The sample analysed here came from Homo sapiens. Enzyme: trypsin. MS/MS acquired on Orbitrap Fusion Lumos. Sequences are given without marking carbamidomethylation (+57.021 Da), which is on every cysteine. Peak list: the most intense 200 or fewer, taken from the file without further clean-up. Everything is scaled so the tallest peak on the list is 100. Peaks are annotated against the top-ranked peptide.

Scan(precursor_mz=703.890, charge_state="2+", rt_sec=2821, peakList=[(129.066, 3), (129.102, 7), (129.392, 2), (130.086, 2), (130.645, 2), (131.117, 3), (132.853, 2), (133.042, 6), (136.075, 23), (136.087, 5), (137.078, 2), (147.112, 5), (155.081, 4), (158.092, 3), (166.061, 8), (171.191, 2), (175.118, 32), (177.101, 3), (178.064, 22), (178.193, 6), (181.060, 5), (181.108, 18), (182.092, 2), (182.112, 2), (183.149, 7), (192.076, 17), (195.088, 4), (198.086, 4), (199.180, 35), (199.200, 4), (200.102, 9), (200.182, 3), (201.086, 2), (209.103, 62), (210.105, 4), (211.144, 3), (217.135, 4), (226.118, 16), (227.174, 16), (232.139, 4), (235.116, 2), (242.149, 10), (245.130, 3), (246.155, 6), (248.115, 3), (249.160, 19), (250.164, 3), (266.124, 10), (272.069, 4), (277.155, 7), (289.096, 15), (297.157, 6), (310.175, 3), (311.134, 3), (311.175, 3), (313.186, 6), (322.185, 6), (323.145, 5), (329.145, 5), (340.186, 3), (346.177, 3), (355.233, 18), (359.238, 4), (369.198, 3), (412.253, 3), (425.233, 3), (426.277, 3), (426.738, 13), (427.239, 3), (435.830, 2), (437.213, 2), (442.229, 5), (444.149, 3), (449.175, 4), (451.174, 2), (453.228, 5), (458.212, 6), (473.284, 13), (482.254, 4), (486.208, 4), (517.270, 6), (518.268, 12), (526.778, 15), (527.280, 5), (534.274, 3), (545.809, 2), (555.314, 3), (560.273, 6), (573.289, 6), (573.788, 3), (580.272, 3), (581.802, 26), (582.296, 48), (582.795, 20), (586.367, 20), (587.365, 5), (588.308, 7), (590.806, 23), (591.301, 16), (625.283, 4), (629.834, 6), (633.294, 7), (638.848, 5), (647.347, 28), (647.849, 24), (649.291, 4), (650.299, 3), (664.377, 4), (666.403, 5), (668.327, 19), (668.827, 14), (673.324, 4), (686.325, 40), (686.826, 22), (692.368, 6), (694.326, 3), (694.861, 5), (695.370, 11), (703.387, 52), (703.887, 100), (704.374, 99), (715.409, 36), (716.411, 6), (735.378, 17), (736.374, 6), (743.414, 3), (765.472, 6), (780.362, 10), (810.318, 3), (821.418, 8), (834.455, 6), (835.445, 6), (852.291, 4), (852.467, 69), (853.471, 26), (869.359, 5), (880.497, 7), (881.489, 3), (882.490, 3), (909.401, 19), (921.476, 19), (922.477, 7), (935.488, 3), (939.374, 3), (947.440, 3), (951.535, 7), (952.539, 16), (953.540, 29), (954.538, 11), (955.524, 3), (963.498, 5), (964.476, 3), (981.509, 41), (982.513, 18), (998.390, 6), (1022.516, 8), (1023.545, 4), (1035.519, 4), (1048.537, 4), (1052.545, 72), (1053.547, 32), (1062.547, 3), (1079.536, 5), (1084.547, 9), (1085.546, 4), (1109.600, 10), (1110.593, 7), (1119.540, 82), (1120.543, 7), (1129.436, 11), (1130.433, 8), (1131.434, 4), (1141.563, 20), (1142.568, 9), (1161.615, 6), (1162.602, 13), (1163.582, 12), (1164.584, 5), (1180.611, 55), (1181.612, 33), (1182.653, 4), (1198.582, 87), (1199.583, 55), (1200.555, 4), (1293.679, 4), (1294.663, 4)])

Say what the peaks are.
175.118 y1 +R
246.155 y2 +A
359.238 y3 +L
473.284 y4 +N
586.367 y5 +L
715.409 y6 +E
852.467 y7 +H
426.738 y7 2+
981.509 y8 +E
1052.545 y9 +A
526.778 y9 2+
1180.611 y10 +Q
590.806 y10 2+
1293.679 y11 +L
647.347 y11 2+
227.174 b2 +IL
355.233 b3 +Q
426.277 b4 +A
555.314 b5 +E
692.368 b6 +H
821.418 b7 +E
1048.537 b9 +LN
1161.615 b10 +L
158.092 y1-NH3
834.455 y7-H2O
835.445 y7-NH3
963.498 y8-H2O
964.476 y8-NH3
482.254 y8-H2O 2+
1035.519 y9-NH3
518.268 y9-NH3 2+
1162.602 y10-H2O
1163.582 y10-NH3
581.802 y10-H2O 2+
582.296 y10-NH3 2+
199.180 a2
664.377 a6
695.370 parent-NH3 2+
703.887 parent 2+
200.102 int. QA
201.086 int. AE
242.149 int. LQ
311.134 int. QAE-H2O
313.186 int. LQA
329.145 int. QAE
412.253 int. LNLA
442.229 int. LQAE
200.182 a2 iso1
427.239 y7 2+ iso1
527.280 y9 2+ iso1
582.795 y10-NH3 2+ iso1
587.365 y5 iso1
647.849 y11 2+ iso1
716.411 y6 iso1
853.471 y7 iso1
982.513 y8 iso1
1053.547 y9 iso1
1164.584 y10-NH3 iso1
1181.612 y10 iso1

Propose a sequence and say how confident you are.
ILQAEHELNLAR (very strong)

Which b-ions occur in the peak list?
b2, b3, b4, b5, b6, b7, b9 and b10.